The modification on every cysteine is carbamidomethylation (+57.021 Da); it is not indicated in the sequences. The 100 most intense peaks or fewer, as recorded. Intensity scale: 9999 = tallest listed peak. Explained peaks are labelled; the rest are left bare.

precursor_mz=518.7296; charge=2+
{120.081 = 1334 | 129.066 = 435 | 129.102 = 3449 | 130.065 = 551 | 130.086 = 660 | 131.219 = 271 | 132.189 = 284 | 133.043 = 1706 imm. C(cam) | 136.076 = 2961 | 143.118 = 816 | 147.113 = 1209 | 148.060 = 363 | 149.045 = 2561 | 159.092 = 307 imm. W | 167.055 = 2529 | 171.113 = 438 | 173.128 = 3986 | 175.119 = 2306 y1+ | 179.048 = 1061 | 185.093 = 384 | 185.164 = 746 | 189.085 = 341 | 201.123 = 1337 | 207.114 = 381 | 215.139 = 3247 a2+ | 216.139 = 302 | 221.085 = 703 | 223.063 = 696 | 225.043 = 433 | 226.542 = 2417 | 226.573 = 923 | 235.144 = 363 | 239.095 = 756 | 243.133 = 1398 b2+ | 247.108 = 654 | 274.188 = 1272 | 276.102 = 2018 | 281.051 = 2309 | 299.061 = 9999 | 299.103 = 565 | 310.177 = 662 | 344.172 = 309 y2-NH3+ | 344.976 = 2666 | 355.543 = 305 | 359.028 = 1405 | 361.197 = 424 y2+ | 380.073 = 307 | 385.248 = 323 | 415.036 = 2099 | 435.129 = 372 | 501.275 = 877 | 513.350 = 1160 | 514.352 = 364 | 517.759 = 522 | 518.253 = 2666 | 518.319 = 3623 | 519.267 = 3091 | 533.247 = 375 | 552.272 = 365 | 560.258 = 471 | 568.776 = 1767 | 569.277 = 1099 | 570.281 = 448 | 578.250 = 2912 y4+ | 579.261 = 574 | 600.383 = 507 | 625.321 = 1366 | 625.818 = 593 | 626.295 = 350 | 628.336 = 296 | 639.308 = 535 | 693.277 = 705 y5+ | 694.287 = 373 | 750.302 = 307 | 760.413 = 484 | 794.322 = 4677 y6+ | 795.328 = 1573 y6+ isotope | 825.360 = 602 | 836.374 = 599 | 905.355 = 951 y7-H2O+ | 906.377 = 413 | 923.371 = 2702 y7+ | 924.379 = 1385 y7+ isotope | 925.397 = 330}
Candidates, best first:
  IETDGCWR	confident, 99%
Formula: C43H65N13O15S
Mass error: +0.3 ppm
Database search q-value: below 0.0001
Protein match: Phenylalanine--tRNA ligase beta subunit (pheT, H9UCZ5)
Termini: one end was not made by the enzyme
Order not shown by the fragments: G5-C6

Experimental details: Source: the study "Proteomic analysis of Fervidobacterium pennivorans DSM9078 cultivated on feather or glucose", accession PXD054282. The biological material was derived from Fervidobacterium pennivorans DSM 9078. Sample details: strain: DSM 9078; genome: CP003260. enzyme=trypsin. MS used: Orbitrap Exploris 480.